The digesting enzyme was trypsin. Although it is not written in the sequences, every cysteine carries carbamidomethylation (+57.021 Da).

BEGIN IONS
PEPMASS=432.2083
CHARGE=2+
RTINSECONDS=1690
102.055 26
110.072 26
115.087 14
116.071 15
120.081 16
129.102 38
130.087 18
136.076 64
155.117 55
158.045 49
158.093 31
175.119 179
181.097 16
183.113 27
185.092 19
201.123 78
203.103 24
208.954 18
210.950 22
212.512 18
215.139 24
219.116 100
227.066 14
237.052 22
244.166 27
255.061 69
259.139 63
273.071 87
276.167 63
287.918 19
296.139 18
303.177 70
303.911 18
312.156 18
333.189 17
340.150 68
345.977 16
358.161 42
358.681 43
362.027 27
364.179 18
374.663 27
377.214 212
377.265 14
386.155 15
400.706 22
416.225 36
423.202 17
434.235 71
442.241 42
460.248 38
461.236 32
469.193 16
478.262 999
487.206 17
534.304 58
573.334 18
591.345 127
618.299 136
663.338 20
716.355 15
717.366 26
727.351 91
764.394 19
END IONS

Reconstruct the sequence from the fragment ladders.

The uncharged mass of the precursor at m/z 432.2083 (2+) is 862.402 Da.

y-ion series, C-terminus onward, starting at 19.018 (water plus a proton):
y1 175.119: +156.101 = R
y2 276.167: +101.048 = T
y3 377.214: +101.047 = T
y4 478.262: +101.048 = T
y5 591.345: +113.083 = L/I
End of the y ladder to MH+: 272.06 = residues not identified by this step

b series read N-terminus first; origin at a proton (1.007):
b1 158.045: +157.038 = E with the terminal +27.99
b2 273.071: +115.026 = D
b3 386.155: +113.084 = L/I
b4 487.206: +101.051 = T
Interval from the last b ion to the full peptide (MH+ less H2O): 358.19 = residues not identified by this step

Peptide matched to the spectrum: [Formyl]-EDITTTR, computed mass 862.403 Da. Telling L from I takes more than these masses.

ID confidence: high
Matched peaks: 478.26 (y4); 377.21 (y3); 175.12 (y1); 591.35 (y5); 273.07 (b2); 255.06 (b2-H2O); 259.14 (y2-NH3); 276.17 (y2); 158.05 (b1); 358.16 (a3); 460.25 (y4-H2O); 461.24 (y4-NH3); 158.09 (y1-NH3); 102.06 (immonium E); 203.10 (TT internal); 215.14 (IT internal); 185.09 (TT-H2O internal); 573.33 (y5-H2O); 423.20 (precursor-H2O++); 487.21 (b4); 469.19 (b4-H2O); 386.16 (b3)